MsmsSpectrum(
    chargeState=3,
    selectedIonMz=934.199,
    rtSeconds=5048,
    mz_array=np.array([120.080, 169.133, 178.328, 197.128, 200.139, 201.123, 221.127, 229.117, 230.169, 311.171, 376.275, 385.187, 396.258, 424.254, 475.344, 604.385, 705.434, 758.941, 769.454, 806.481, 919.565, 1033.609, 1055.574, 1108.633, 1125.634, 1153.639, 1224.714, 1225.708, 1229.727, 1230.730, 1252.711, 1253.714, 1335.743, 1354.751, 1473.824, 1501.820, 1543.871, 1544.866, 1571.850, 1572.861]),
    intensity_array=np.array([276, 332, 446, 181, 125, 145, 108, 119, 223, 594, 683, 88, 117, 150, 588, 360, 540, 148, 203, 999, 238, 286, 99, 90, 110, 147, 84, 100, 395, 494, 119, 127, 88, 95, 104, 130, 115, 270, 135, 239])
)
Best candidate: VETGILRPGMVVTFAPVNITTEVK[TMT6plex] [99%]
Modified residues: a TMT 6/10/11-plex tag on K24 | Elemental formula: C124[13C]4H215N30[15N]O36S | Bonds covered: 12 of 23 | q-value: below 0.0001 | Source protein: Elongation factor 1-alpha 2 (EEF1A2, Q05639) | Species: Homo sapiens | Stretches of unproven order: V1-E2, T3-R7, P8-V11, T13-A15, P16-V17
Peak identities: imm. F (120.080), int PV-CO (169.133), int PV (197.128), a2+ (201.123), b2+ (229.117), intact tag (230.169), int PVN (311.171), y1+ (376.275), int PGMV (385.187), int PVNI (424.254), y2+ (475.344), y3+ (604.385), y4+ (705.434), b7+ (769.454), y5+ (806.481), y6+ (919.565), y7+ (1033.609), b11+ (1153.639), a12+ (1224.714), a12+ isotope (1225.708), y9+ (1229.727), y9+ isotope (1230.730), b12+ (1252.711), b12+ isotope (1253.714), b13-H2O+ (1335.743), a15+ (1543.871), b15+ (1571.850), b15+ isotope (1572.861)

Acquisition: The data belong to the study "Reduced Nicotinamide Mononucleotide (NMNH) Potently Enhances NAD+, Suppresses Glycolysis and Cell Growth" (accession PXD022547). The sample comes from Homo sapiens. Sample details: material: cultured cells. For digestion, trypsin was used. For these measurements the instrument was Orbitrap Fusion Lumos and fragmentation was done by HCD.